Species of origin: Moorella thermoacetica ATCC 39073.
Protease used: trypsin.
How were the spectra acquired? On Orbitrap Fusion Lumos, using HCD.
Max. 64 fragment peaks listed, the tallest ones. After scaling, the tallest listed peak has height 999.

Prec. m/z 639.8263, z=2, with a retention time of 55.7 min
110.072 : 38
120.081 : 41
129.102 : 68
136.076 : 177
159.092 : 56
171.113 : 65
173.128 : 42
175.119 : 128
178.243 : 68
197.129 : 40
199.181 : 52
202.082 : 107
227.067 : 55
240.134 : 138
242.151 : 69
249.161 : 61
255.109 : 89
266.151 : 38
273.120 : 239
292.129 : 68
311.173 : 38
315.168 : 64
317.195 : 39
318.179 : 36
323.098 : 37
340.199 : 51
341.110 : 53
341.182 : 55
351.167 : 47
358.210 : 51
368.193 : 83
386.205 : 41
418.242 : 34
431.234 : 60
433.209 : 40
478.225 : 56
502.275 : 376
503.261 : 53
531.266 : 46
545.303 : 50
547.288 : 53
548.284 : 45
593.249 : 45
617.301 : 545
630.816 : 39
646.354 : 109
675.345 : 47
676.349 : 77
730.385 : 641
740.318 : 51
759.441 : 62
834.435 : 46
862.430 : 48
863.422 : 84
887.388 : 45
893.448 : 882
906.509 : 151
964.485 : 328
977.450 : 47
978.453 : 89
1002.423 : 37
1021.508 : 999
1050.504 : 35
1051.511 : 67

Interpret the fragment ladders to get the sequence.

A neutral mass of 1277.638 Da follows from the precursor at m/z 639.8263 with charge 2+.

From a start of water plus a proton (19.018), the y ions read from the C-terminal end:
y1 175.119: +156.101 = R
y3 317.195: +142.076 = tentatively A + A
y4 431.234: +114.039 = N
y5 502.275: +71.041 = A
y6 617.301: +115.026 = D
y7 730.385: +113.084 = L/I
y8 893.448: +163.063 = Y
y9 964.485: +71.037 = A
y10 1021.508: +57.023 = G
Gap between the last y ion and the whole peptide (MH+): 257.14 = a gap (could be E + K, or R + T, in either order)

In the b series, reading runs from the N-terminus and begins at a proton (1.007):
b? 315.168: +314.161 = a gap (could be K + W, in either order)
b? 386.205: +71.037 = A

What the steps support is {257.14}GAYLDAN{142.076}R; they leave the rest open. L is written for L/I.

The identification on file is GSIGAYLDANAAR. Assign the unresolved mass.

257.14 Da is GSI, whose residues add up to 257.138.
142.076 Da is AA, whose residues add up to 142.074.
Whole peptide: calculated 1277.636 Da, measured 1277.638.

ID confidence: secure, 99%
Fragment annotation: 175.119 y1, 317.195 y3, 431.234 y4, 502.275 y5, 617.301 y6, 730.385 y7, 893.448 y8, 964.485 y9, 1021.508 y10, 315.168 b4, 386.205 b5, 240.134 b3-H2O, 368.193 b5-H2O, 358.210 a5, 630.816 prec-H2O++, 171.113 internal-IG, 242.151 internal-IGA, 292.129 internal-GAY, 136.076 imm. Y
Likely co-fragmented peptide: SNAVFITGGLGGGK [z=2] - 202.082 b2, 273.120 b3, 318.179 y4, 545.303 y7, 646.354 y8, 759.441 y9, 906.509 y10